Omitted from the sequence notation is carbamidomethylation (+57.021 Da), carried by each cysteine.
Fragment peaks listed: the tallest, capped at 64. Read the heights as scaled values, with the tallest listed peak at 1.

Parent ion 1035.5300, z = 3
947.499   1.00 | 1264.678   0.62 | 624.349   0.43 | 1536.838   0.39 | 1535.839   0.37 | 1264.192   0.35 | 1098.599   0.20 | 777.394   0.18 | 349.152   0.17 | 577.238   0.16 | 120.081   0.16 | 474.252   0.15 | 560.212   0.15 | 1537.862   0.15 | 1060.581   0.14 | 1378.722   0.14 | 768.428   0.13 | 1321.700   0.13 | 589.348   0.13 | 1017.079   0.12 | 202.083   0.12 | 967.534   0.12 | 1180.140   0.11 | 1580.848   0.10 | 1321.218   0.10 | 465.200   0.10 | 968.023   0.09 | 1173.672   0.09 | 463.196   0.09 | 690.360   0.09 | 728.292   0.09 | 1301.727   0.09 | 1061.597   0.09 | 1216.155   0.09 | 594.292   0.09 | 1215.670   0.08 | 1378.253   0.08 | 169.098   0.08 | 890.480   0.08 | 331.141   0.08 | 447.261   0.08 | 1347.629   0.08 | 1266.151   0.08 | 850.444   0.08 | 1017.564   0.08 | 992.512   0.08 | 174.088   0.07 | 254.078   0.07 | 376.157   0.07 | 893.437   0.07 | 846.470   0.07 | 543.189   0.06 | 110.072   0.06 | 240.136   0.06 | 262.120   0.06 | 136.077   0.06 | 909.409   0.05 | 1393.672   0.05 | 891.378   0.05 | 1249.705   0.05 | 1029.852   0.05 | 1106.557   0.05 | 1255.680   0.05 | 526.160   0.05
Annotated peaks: y6 = 624.35 | y8 +PE = 850.44 | y9 +P = 947.50 | y9^2 = 474.25 | y10 +L = 1060.58 | y11 +L = 1173.67 | y12 +Q = 1301.73 | y14 +PH = 1535.84 | y14^2 = 768.43 | y16^2 +GV = 846.47 | y18^2 +LE = 967.53 | y19^2 +V = 1017.08 | y20^2 +Y = 1098.60 | y21^2 +Y = 1180.14 | b2 +NS = 202.08 | b3 +F = 349.15 | b4 +N = 463.20 | b5 +N = 577.24 | b3-H2O = 331.14 | b5-NH3 = 560.21 | b8-NH3 = 891.38 | a2 = 174.09 | internal PA = 169.10 | internal FN = 262.12 | internal PHQLL = 589.35 | internal PAYYV = 594.29 | Imm-H = 110.07 | Imm-F = 120.08 | Imm-Y = 136.08 | y14+i = 1536.84
Assignment: NSFNNPAYYVLEGVPHQLLPPEPPSPAR picked at isotope +1
ID confidence: very likely, 90%
Theoretical neutral mass: 3102.5563 Da; Species: Homo sapiens; Order not fixed by the main ion series: N1-S2, P6-A7, L11-E12, G13-V14, P15-H16, P21-E22, P23-R28

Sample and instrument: In terms of species, the sample is from Homo sapiens. The peptides result from digestion with trypsin. Ions fragmented via HCD.